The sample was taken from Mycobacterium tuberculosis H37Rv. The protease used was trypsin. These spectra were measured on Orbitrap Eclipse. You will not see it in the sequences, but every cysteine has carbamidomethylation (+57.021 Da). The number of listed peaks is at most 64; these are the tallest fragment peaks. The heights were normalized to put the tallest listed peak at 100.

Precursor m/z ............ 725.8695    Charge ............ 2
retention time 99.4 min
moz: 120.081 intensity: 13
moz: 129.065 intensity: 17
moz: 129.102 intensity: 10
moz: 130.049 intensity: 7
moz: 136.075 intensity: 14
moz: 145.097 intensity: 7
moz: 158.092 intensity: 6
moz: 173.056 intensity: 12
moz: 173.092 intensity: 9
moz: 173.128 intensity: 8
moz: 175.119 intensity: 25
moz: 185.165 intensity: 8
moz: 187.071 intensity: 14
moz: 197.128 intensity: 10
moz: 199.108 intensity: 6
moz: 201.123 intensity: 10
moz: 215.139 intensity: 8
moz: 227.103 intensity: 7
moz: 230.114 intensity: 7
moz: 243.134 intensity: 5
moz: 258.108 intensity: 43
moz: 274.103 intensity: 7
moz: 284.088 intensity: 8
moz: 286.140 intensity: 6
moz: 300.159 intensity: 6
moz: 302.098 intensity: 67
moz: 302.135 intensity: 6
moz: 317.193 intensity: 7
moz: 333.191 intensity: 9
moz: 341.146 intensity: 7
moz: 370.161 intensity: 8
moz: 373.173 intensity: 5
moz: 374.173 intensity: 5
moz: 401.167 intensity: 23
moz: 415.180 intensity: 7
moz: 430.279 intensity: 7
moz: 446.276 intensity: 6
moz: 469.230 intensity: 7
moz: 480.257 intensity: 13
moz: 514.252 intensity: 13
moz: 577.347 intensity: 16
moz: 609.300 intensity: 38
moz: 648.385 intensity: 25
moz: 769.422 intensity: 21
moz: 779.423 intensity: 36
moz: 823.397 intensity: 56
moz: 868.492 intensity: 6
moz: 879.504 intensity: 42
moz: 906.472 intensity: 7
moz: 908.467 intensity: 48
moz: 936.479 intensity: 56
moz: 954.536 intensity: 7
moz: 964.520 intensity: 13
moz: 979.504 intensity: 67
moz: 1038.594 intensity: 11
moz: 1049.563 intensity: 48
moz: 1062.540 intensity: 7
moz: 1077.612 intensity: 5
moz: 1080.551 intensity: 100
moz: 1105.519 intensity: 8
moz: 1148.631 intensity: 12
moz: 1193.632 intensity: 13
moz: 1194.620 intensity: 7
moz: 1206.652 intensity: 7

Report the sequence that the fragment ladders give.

The precursor's neutral mass is 1449.724 Da, given m/z 725.8695 and charge 2+.

Reading from the C-terminal end, the y series starts at water plus a proton (19.018):
y1 175.119: +156.101 = R
y3 317.193: +142.074 = perhaps A + A
y4 430.279: +113.086 = L/I
y5 577.347: +147.068 = F
y6 648.385: +71.038 = A
y7 779.423: +131.038 = M
y8 908.467: +129.044 = E
y9 979.504: +71.037 = A
y10 1080.551: +101.047 = T
y11 1193.632: +113.081 = L/I
Delta mass, final y ion to intact peptide (MH+): 257.10 = maybe A + W, or C(+57.02) + P, or E + Q; order not shown

The b ions, taken from the N-terminus, build up from a proton (1.007):
b 129.065: +128.058 = maybe Q, or A + G; order not shown
b 258.108: +129.043 = E

These singly charged ions give only part of the sequence: [gap 128.058]ELTAEMAFL[gap 142.074]R. Leu and Ile weigh the same, so both are written L.

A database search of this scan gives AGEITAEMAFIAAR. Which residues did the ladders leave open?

Gap 128.058 -> AG (128.059)
Gap 142.074 -> AA (142.074)
Total: 1449.729 Da calculated, 1449.724 Da from the precursor.

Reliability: almost certain
Labelled peaks: immonium F = 120.08, b2 = 129.07, y1-NH3 = 158.09, y1 = 175.12, a3 = 230.11, b3 = 258.11, int TAE = 302.14, y3 = 317.19, y4 = 430.28, y5 = 577.35, y6 = 648.39, y7 = 779.42, y8 = 908.47, y9 = 979.50, y10-H2O = 1062.54, y10 = 1080.55, y11 = 1193.63
Probable second peptide in the scan: DGEVLIVDEFTGR (2+, m/z 725.37): b2 = 173.06, b3 = 302.10, y3 = 333.19, b4 = 401.17, y4 = 480.26, b5 = 514.25, y5 = 609.30, y7 = 823.40, y8 = 936.48, y9 = 1049.56, y10 = 1148.63